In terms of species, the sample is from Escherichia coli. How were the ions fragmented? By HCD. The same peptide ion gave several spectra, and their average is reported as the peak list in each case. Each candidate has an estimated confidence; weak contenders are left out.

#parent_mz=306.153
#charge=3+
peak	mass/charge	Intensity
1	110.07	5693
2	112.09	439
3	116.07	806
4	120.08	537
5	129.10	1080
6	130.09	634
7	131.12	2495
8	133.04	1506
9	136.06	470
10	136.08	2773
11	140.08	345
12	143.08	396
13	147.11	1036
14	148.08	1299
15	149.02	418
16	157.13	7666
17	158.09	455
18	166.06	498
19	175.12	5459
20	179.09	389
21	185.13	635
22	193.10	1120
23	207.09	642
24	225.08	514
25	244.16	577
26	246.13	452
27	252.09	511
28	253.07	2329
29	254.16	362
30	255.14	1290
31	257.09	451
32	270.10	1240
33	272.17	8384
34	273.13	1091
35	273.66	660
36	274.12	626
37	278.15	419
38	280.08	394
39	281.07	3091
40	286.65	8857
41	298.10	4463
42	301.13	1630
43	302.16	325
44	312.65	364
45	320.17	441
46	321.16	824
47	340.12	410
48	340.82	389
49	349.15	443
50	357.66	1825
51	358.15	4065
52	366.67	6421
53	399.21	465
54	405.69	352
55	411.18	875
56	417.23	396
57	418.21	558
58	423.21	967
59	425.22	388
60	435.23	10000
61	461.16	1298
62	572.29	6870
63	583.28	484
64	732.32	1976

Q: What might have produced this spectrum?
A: ALC(+57.02)HYPR
Chance of being right: 0.99

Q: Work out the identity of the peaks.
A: Imm-H at 110.07, Imm-R-NH3 at 112.09, Imm-C(cam) at 133.04, Imm-Y at 136.08, a(2) at 157.13, y(1)-NH3 at 158.09, y(1) at 175.12, b(2) at 185.13, internal LC(+57.02)-CO at 246.13, y(2)-H2O at 254.16, y(2)-NH3 at 255.14, internal C(+57.02)H-CO at 270.10, y(2) at 272.17, internal HY-CO at 273.13, internal LC(+57.02) at 274.12, y(4)++ at 286.65, internal C(+57.02)H at 298.10, internal HY at 301.13, y(5)-NH3++ at 358.15, y(5)++ at 366.67, internal LC(+57.02)H at 411.18, y(3)-H2O at 417.23, y(3)-NH3 at 418.21, y(6)++ at 423.21, y(3) at 435.23, internal C(+57.02)HY at 461.16, y(4) at 572.29, y(5) at 732.32

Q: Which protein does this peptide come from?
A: Protein YiiM (yiiM, P32157), residues 56 to 62.

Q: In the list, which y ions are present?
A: y1, y2, y3, y4, y5 and y6.